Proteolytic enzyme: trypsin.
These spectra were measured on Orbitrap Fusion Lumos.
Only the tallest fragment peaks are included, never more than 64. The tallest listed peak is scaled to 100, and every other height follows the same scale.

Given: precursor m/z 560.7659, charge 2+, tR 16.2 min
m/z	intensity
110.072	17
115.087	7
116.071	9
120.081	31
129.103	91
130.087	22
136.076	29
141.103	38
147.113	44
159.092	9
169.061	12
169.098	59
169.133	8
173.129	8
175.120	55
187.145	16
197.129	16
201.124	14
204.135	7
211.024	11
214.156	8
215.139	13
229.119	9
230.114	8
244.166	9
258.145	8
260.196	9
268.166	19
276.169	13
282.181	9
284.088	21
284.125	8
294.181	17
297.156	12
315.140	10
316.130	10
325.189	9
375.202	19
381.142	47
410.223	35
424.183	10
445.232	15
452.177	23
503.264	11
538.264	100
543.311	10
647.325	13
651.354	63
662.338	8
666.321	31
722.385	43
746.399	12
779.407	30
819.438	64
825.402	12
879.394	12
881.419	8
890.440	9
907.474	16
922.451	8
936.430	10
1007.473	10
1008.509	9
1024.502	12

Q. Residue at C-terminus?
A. R, that is, arginine.

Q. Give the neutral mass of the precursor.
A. Mass (neutral) 1119.517 Da, computed as (m/z − 1.00728) × 2.

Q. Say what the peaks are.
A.
136.08: Y immonium
169.06: b(2)-18
175.12: y(1)
282.18: internal PAI
284.09: b(3)-18
284.13: internal DPA
375.20: y(3)
381.14: b(4)-18
410.22: y(7)^2
452.18: b(5)-18
538.26: y(4)
651.35: y(5)
722.39: y(6)
819.44: y(7)

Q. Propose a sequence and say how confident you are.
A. {"EGDPAIYAER": "fairly high, 90%"}

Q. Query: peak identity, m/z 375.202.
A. The ion at m/z 375.202 is y(3), corresponding to the last 3 residues (AER), charge 1+.

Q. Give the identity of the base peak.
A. That peak, m/z 538.264, is y(4): the last 4 residues (YAER), charge 1+.

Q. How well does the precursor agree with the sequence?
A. A theoretical m/z of 560.7671 puts the error at -2.1 ppm.